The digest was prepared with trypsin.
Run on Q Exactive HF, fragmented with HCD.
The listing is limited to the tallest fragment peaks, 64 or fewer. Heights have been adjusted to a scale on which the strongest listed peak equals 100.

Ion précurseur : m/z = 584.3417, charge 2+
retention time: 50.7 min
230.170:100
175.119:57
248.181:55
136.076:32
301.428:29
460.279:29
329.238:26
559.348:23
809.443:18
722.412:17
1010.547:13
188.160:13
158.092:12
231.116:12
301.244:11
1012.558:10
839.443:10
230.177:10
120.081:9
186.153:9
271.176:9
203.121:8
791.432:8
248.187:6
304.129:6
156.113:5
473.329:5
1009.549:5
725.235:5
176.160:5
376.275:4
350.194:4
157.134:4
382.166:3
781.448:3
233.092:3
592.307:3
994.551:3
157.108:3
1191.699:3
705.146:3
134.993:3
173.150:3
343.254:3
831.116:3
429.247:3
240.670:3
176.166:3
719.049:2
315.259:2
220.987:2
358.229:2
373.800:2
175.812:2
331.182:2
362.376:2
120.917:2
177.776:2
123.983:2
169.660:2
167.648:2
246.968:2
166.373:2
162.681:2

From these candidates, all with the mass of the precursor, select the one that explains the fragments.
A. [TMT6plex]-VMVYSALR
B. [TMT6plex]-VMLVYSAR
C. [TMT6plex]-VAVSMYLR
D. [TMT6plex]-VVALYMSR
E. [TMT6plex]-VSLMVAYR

Pick A, [TMT6plex]-VMVYSALR. The b and y ion matches total 7 for A, 4 for B, 3 for C, 3 for D and 3 for E.

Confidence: firm
Annotated peaks: 175.119 (y1), 839.443 (y7), 329.238 (b1), 460.279 (b2), 559.348 (b3), 722.412 (b4), 809.443 (b5), 157.108 (y1-H2O), 158.092 (y1-NH3), 271.176 (y2-NH3), 429.247 (y4-NH3), 592.307 (y5-NH3), 791.432 (b5-H2O), 301.244 (a1), 781.448 (a5), 136.076 (Imm-Y), 230.170 (cleaved tag)